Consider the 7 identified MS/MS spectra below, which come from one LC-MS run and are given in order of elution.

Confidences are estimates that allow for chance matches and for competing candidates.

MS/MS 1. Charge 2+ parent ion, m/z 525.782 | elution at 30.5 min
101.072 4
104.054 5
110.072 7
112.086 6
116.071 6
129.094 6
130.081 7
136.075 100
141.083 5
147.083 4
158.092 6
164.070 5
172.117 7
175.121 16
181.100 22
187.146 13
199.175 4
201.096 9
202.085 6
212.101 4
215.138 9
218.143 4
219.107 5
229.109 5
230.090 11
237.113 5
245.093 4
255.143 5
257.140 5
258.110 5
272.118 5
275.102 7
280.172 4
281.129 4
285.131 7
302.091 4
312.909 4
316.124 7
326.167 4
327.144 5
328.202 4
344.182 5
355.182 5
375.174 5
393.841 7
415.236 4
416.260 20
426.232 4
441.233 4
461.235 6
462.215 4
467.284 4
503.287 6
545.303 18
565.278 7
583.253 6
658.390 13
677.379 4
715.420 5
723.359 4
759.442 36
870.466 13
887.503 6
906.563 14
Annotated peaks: 101.072 Imm-Q; 136.075 Imm-Y; 158.092 y1-NH3; 175.121 y1; 187.146 int. TI-CO; 215.138 int. TI; 275.102 b2-NH3; 328.202 y3-NH3; 344.182 int. TIE; 375.174 b3-H2O; 416.260 y4; 545.303 y5; 658.390 y6; 759.442 y7; 870.466 y8-NH3; 887.503 y8
First choice: YQTIEAAVR (near certain, 99%)
Intensity explained: 50%; Cleavages seen: 6 of 8; Stretches of unproven order: A6-V8

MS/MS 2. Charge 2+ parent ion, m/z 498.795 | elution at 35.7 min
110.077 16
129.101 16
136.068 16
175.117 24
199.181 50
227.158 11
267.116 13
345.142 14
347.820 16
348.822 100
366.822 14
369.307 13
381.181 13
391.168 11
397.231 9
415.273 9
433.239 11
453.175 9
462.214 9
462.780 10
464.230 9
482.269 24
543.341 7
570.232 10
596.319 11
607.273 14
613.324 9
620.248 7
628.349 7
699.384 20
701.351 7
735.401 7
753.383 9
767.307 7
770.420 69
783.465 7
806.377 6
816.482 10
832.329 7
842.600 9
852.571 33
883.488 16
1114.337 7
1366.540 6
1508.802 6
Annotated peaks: 175.117 y1; 199.181 a2; 482.269 y4-NH3; 628.349 y5; 699.384 y6; 753.383 y7-NH3; 770.420 y7; 883.488 y8
First choice: IIAAEPNLR (near certain, 99%)
Intensity explained: 31%; Cleavages seen: 5 of 8; Stretches of unproven order: E5-L8

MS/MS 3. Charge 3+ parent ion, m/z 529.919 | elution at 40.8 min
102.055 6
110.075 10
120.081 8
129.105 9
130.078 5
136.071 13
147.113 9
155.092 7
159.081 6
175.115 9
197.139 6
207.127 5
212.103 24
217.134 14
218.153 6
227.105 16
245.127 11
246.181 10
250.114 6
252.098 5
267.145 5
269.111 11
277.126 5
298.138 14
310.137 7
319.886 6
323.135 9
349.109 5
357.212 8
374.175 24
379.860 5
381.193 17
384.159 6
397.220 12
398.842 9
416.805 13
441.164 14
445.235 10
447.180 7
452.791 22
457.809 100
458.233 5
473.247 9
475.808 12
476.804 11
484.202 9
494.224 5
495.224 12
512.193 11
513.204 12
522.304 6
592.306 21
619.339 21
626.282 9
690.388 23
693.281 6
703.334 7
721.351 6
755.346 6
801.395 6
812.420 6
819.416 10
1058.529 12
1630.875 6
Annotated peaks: 102.055 Imm-E; 147.113 y1; 218.153 y2; 269.111 b2; 441.164 b4; 473.247 y8-H2O++; 484.202 a5; 512.193 b5; 592.306 y5; 703.334 y6-H2O; 721.351 y6
First choice: MHDGAIELEPNYAK (very likely, 90%)
Intensity explained: 15%; Cleavages seen: 7 of 13; Stretches of unproven order: M1-H2, D3-G4, I6-L8, P10-Y12

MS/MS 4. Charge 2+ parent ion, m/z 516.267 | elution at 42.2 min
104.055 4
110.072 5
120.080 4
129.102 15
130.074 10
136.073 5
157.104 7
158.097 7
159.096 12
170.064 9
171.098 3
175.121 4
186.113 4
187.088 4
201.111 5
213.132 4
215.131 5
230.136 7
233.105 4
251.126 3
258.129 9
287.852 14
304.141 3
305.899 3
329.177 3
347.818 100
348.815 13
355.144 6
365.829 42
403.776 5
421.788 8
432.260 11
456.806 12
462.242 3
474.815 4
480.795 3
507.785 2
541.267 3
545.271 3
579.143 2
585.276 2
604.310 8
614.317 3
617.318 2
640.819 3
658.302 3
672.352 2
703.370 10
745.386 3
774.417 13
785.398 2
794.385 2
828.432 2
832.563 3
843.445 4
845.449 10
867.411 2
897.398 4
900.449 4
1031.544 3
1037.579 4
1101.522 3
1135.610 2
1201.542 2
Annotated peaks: 159.096 a1; 175.121 y1; 258.129 b2; 432.260 y4; 604.310 y6; 703.370 y7; 774.417 y8; 828.432 y9-NH3; 845.449 y9
First choice: WAAVGDSLGR (very likely, 90%)
Intensity explained: 17%; Cleavages seen: 6 of 9; Stretches of unproven order: G5-D6, S7-G9

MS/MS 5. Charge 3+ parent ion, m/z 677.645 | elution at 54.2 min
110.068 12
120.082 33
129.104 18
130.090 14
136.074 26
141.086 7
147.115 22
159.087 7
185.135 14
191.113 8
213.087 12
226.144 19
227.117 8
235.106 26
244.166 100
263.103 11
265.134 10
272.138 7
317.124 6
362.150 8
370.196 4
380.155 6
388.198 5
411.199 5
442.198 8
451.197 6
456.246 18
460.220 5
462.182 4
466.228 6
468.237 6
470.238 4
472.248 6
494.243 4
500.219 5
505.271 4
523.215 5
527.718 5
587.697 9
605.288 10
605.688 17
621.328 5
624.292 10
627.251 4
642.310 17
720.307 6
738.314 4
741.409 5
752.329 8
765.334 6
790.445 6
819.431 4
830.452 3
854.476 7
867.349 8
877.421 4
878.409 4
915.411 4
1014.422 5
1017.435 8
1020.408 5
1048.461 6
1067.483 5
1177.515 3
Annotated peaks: 120.082 Imm-F; 129.104 y1-H2O; 136.074 Imm-Y; 147.115 y1; 213.087 int. PD; 235.106 a2; 244.166 y2; 263.103 b2; 456.246 y4; 624.292 y6-H2O; 642.310 y6; 752.329 b6-H2O; 854.476 y8; 867.349 b7-H2O
First choice: FDYTDKDYELVGEPDPK (very likely, 90%)
Intensity explained: 49%; Cleavages seen: 6 of 16; Stretches of unproven order: F1-D2, Y3-E9, L10-V11, G12-E13, P14-D15

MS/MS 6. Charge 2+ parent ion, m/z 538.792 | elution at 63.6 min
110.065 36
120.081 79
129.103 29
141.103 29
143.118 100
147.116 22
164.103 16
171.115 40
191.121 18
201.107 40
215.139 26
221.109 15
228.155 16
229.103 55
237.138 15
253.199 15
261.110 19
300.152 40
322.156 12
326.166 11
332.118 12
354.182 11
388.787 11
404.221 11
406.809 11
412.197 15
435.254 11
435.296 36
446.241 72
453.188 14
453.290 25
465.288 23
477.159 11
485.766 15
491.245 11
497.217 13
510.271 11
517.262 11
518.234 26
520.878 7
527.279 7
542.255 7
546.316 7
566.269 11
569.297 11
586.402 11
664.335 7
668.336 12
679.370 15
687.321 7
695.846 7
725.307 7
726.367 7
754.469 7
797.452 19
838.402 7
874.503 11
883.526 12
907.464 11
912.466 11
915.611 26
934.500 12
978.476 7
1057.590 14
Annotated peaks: 120.081 Imm-F; 129.103 y1-H2O; 143.118 a2; 147.116 y1; 171.115 b2; 300.152 b3; 446.241 y4; 912.466 b9-H2O
First choice: AVELFAPMAK (very likely, 85%); none of these (long shot, 15%)
Intensity explained: 32%; Cleavages seen: 4 of 9; Stretches of unproven order: A1-V2, L4-A6, P7-A9

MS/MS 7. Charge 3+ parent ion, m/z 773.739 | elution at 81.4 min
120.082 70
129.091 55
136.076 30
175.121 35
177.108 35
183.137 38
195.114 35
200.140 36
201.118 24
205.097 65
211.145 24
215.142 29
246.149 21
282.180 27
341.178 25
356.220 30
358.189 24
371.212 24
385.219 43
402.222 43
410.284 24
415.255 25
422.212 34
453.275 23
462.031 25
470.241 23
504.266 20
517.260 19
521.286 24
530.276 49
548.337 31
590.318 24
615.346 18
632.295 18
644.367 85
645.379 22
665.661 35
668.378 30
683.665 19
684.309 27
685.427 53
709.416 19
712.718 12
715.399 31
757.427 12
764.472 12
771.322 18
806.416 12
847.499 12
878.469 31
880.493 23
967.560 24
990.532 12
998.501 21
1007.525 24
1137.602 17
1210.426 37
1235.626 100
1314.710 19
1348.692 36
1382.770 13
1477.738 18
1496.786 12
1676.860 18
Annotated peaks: 120.082 Imm-F; 136.076 Imm-Y; 175.121 y1; 205.097 b2; 282.180 int. PIA; 356.220 int. LEL; 385.219 y3-NH3; 504.266 y8++; 644.367 y5; 715.399 y6; 878.469 y7; 1007.525 y8; 1235.626 y10; 1348.692 y11; 1477.738 y12; 1676.860 y14
First choice: GFVEPIAKELPMEYALELNR (near certain, 99%)
Intensity explained: 35%; Cleavages seen: 10 of 19; Stretches of unproven order: G1-F2, V3-I6, A7-K8, P11-M12, L16-N19

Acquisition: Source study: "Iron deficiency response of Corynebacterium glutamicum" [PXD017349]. Source organism: Corynebacterium glutamicum ATCC 13032. The digestion used trypsin. Run on TripleTOF 6600.